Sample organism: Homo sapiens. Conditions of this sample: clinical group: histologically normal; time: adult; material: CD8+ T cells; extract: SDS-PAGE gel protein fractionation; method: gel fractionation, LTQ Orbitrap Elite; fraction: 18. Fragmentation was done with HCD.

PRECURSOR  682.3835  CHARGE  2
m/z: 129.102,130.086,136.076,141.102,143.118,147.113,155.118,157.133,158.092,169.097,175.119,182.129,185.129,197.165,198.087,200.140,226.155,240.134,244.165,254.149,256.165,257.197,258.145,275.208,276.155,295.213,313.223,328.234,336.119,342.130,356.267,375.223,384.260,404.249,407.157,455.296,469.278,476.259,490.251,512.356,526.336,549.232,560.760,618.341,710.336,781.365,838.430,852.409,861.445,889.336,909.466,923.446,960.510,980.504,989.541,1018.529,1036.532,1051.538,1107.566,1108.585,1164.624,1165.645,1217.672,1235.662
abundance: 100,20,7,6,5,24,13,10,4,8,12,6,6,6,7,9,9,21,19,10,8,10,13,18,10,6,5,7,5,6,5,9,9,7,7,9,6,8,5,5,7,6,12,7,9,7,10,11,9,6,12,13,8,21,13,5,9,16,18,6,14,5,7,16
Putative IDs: {"KKALAAAGYDVEK": "secure"}
Modifications: none | Cleavages seen: 11 of 12 | Neutral mass: 1362.752 Da | Order not shown by the fragments: G8-Y9
Annotated peaks: 129.102 y1-H2O; 130.086 y1-NH3; 136.076 Imm-Y; 147.113 y1; 256.165 int. ALA; 257.197 b2; 258.145 y2-H2O; 276.155 y2; 313.223 int. KAL; 328.234 b3; 336.119 int. GYD; 375.223 y3; 384.260 int. KALA; 407.157 int. AGYD; 490.251 y4; 512.356 b5; 618.341 y12²⁺; 710.336 y6; 781.365 y7; 852.409 y8; 923.446 y9; 989.541 b10; 1018.529 y10-H2O; 1036.532 y10; 1107.566 y11; 1235.662 y12